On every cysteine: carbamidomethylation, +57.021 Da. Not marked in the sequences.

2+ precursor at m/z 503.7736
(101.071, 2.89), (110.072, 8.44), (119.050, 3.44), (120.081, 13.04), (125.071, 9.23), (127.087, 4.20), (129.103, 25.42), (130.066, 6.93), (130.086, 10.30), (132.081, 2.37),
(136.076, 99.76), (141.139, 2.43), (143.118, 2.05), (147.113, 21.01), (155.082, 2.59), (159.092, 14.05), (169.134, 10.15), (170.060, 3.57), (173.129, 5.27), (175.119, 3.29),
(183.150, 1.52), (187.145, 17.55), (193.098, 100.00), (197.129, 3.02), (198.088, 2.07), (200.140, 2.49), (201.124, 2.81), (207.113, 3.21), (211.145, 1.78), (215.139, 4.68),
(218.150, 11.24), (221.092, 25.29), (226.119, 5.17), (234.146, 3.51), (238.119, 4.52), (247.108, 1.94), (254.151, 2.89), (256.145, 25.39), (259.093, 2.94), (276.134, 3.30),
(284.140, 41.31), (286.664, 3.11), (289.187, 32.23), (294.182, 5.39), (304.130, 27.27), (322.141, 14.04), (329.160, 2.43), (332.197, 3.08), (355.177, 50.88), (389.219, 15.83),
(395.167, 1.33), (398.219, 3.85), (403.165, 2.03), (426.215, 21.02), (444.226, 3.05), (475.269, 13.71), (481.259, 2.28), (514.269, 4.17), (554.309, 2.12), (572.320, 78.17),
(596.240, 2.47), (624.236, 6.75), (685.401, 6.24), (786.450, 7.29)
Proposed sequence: GYTIPWAAK, probability 0.99
Chemical formula: C49H71N11O12; Calculated mass: 1005.5284 Da; Backbone bonds with an ion: 7 of 8; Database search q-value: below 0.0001; Measured neutral mass: 1005.533 Da
Peaks accounted for: 129.103 = y1-H2O | 130.086 = y1-NH3 | 136.076 = immonium Y | 147.113 = y1 | 159.092 = immonium W | 183.150 = internal IP-CO | 187.145 = internal TI-CO | 193.098 = a2 | 197.129 = internal TI-H2O | 200.140 = y2-H2O | 201.124 = y2-NH3 | 211.145 = internal IP | 215.139 = internal TI | 218.150 = y2 | 221.092 = b2 | 256.145 = internal PW-CO | 284.140 = internal PW | 286.664 = y5^2+ | 289.187 = y3 | 304.130 = b3-H2O | 322.141 = b3 | 329.160 = internal WAA | 355.177 = internal PWA | 426.215 = internal PWAA | 475.269 = y4 | 514.269 = b5-H2O | 572.320 = y5 | 685.401 = y6 | 786.450 = y7

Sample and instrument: Sample details: material: cell pellet. Proteins were digested with trypsin. For these measurements the instrument was Q Exactive.